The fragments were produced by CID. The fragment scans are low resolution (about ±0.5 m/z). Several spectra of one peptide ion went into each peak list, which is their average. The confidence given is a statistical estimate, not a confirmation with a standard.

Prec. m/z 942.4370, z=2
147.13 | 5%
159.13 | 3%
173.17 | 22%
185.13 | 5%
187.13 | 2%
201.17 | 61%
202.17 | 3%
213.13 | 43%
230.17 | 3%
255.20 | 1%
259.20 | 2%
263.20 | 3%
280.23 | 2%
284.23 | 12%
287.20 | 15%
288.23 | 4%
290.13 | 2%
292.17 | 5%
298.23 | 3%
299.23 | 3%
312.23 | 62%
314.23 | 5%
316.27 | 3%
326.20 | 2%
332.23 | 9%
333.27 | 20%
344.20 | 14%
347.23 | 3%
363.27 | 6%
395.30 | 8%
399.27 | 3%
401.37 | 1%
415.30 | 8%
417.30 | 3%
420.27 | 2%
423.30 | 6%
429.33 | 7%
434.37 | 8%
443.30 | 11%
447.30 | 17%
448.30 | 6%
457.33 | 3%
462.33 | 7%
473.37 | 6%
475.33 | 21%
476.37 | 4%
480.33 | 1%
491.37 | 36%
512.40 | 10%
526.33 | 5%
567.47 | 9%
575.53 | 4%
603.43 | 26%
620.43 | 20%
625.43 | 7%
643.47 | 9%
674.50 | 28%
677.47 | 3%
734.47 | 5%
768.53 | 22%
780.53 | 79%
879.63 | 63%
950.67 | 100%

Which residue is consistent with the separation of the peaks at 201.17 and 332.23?
A difference of 131.06 is observed; it matches methionine (M), residue mass 131.04.

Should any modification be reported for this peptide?
Yes, this peptide carries carbamidomethylation on C11.

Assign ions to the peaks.
147.13: y1 +K
333.27: y2 +W
434.37: y3 +T
491.37: y4 +G
620.43: y5 +E
780.53: y6 +C(cam)
879.63: y7 +V
950.67: y8 +A
201.17: b2 +SL
332.23: b3 +M
429.33: b4 +P
643.47: b6 +DV
316.27: y2-NH3
417.30: y3-NH3
473.37: y4-H2O
603.43: y5-NH3
314.23: b3-H2O
526.33: b5-H2O
625.43: b6-H2O
173.17: a2
401.37: a4
159.13: Imm-W

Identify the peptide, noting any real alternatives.
SLMPDVYQAVC(cam)EGTWK
Conf.: firm